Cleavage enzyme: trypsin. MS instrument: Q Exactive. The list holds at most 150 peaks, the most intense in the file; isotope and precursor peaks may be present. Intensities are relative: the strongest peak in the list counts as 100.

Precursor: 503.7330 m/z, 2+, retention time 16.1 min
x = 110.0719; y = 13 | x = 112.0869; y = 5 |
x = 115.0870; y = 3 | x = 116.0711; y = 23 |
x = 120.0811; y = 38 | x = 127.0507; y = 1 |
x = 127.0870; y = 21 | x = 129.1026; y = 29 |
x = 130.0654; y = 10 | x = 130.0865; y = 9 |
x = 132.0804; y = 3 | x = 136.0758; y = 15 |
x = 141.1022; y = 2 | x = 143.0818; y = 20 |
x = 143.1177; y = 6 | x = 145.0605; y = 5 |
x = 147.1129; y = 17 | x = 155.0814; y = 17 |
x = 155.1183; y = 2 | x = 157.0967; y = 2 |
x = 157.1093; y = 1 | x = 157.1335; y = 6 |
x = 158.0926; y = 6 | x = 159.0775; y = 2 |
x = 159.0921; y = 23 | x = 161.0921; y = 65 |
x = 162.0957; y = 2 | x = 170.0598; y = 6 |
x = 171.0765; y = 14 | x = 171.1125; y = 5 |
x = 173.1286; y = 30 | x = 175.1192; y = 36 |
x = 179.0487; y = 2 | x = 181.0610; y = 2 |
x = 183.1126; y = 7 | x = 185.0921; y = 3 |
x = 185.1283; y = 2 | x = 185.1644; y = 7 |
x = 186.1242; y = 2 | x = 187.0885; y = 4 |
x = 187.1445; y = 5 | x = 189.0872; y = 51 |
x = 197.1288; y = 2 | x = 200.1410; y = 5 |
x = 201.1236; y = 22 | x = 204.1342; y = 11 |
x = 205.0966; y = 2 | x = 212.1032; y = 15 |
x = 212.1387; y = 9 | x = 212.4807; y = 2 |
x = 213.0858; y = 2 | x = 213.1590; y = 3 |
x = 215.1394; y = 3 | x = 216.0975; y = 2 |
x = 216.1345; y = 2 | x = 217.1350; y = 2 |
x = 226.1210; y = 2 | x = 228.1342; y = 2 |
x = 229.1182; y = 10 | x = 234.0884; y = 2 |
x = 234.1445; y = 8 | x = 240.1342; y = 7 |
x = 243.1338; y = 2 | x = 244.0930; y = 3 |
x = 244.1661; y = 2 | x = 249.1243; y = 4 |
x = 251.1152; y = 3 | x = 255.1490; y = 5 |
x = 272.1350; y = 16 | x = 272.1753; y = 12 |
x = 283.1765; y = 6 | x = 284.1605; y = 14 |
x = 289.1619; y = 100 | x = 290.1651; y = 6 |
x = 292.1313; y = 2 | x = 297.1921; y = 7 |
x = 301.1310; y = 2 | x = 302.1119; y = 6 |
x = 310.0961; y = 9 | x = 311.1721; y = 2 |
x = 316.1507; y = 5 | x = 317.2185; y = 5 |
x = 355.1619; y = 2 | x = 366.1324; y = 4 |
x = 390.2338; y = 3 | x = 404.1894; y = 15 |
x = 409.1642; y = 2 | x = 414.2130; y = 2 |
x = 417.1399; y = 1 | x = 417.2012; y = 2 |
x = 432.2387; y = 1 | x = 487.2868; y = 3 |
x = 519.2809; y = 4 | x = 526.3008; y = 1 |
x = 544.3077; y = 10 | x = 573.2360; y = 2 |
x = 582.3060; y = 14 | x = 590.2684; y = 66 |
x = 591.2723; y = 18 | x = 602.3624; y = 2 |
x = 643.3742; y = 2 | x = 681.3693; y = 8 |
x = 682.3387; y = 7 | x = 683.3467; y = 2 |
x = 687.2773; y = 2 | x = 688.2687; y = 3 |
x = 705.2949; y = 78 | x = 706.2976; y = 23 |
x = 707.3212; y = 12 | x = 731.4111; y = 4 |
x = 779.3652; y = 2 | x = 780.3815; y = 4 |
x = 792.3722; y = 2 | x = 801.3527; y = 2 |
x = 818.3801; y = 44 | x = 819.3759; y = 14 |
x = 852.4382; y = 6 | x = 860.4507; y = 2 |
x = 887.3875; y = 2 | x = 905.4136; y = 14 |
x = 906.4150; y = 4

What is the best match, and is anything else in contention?
TSLDWDNR 99%

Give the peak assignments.
Imm-R-17 at 112.0869, y1-18 at 157.1093, y1-17 at 158.0926, Imm-W at 159.0921, a2 at 161.0921, a2 iso1 at 162.0957, b2-18 at 171.0765, SL-28 internal at 173.1286, y1 at 175.1192, SL-18 internal at 183.1126, b2 at 189.0872, SL internal at 201.1236, LD internal at 229.1182, y2-17 at 272.1350, b3-18 at 284.1605, y2 at 289.1619, y2 iso1 at 290.1651, DW internal at 302.1119, SLD internal at 316.1507, y3 at 404.1894, DWD internal at 417.1399, b4 at 417.2012, y4 at 590.2684, y4 iso1 at 591.2723, y5-17 at 688.2687, y5 at 705.2949, y5 iso1 at 706.2976, y6-17 at 801.3527, y6 at 818.3801, y7 at 905.4136, y7 iso1 at 906.4150

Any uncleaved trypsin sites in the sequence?
Missed sites: 0.

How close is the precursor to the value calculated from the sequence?
m/z calculated: 503.7331. Resulting error: -0.1 ppm.

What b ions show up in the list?
b2 and b4.

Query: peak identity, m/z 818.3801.
The m/z 818.3801 peak is y6, meaning the last 6 residues (LDWDNR), charge 1+.